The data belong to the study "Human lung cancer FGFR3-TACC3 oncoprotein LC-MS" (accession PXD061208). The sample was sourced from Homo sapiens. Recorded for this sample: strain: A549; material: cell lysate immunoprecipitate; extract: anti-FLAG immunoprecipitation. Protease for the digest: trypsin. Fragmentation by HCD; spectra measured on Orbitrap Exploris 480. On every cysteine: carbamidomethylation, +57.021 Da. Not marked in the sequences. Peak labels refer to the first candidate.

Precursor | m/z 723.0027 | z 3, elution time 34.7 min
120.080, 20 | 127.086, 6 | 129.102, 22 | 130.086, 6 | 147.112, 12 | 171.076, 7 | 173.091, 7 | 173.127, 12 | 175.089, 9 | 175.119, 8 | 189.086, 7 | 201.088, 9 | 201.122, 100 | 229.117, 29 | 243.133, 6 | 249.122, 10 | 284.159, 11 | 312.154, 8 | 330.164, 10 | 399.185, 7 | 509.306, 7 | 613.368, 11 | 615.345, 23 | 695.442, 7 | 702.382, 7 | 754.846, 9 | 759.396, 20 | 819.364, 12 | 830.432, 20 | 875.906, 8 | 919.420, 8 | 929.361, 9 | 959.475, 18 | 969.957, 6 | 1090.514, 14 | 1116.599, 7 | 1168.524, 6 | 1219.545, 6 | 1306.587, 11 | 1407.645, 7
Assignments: 129.102 is y1-H2O | 130.086 is y1-NH3 | 147.112 is y1 | 171.076 is internal TS-H2O | 173.091 is internal EA-CO | 189.086 is internal TS | 201.088 is internal EA | 201.122 is a2 | 229.117 is b2 | 243.133 is internal LE | 312.154 is b3-H2O | 330.164 is b3 | 399.185 is b4-H2O | 615.345 is y5 | 702.382 is y6 | 754.846 is y14²⁺ | 759.396 is y7 | 819.364 is y15²⁺ | 830.432 is y8 | 875.906 is y16²⁺ | 919.420 is y17²⁺ | 959.475 is y9 | 969.957 is y18²⁺ | 1090.514 is y10 | 1219.545 is y11 | 1306.587 is y12 | 1407.645 is y13
Shortlist:
- DLTSLETTSEMEAGSPENKK | 99%
Modified residues: none | Chemical formula: C88H147N23O38S | Precursor mass error: -6.2 ppm | Share of listed intensity explained: 77% | Bond coverage: 15 of 19 | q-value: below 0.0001 | Protein: Terminal uridylyltransferase 7 (TUT7, Q5VYS8) | Protein positions: 158-177 | Species: Homo sapiens | Order not fixed by the main ion series: D1-L2, P16-K19